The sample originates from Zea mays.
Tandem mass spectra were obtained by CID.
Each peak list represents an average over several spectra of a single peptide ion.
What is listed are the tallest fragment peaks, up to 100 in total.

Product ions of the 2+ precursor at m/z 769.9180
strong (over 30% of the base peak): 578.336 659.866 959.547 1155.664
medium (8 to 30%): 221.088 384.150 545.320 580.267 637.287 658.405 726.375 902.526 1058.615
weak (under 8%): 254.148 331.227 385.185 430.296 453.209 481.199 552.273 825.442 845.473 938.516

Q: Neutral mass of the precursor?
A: 1537.821 Da, from (m/z − 1.00728) × 2.

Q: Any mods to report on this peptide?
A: No reportable modification.

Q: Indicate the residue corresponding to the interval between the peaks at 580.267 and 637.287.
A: Observed 57.020, residue mass 57.021, matched to glycine (G).

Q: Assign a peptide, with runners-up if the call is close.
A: YGYPVGMLLDVLAK (99%)

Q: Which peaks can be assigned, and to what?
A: 221.088 is b2 | 254.148 is internal PVG | 331.227 is y3 | 384.150 is b3 | 385.185 is internal PVGM | 430.296 is y4 | 453.209 is a4 | 481.199 is b4 | 545.320 is y5 | 552.273 is a5 | 578.336 is y11(2+) | 580.267 is b5 | 637.287 is b6 | 658.405 is y6 | 659.866 is y12(2+) | 902.526 is y8 | 959.547 is y9 | 1058.615 is y10 | 1155.664 is y11